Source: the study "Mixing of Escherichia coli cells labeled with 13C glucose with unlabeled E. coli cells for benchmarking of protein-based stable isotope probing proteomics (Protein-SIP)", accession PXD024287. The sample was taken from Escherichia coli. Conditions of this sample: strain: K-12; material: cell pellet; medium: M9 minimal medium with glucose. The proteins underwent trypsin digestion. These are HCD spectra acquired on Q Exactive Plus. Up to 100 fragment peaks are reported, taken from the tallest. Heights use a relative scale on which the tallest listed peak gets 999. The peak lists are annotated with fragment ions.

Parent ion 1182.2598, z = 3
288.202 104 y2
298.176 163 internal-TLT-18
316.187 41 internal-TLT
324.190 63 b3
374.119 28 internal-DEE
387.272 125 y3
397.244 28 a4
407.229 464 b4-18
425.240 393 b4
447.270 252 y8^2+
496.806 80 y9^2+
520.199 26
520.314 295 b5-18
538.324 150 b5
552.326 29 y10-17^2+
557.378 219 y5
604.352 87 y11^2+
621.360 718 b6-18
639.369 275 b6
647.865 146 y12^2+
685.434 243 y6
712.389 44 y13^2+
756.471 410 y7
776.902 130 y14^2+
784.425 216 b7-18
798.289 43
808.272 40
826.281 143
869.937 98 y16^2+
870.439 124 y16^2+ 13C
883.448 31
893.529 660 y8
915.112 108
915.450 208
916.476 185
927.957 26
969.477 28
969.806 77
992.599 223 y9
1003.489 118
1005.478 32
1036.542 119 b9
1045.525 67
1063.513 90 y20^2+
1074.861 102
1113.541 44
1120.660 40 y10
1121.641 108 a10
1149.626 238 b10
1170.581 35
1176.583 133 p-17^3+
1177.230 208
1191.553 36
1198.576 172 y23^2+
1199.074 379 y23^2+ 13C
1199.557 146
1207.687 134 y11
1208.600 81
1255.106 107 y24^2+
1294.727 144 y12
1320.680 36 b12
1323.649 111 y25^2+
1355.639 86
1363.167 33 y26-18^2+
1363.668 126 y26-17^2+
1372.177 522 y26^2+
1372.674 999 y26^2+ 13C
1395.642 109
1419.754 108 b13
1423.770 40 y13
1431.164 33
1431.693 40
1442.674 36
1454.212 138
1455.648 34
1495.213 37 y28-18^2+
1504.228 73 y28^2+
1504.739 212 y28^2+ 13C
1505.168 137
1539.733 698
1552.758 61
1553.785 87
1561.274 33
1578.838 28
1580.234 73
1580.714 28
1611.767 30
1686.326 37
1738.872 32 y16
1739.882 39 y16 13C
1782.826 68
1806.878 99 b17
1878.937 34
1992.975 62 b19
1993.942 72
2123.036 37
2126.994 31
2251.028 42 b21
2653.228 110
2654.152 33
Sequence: (-17.03)-QIVTLTYPHIGNVGTNDADEESSQVHAQGLVIR, almost certain
Mods: cyclisation to pyroglutamate on the N-terminus
Formula: C153H242N44O53
Monoisotopic mass: 3543.7594 Da
Precursor error: -0.5 ppm
Matched intensity: 72%
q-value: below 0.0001
Protein: Carbamoyl phosphate synthase small chain (carA, P0A6F2)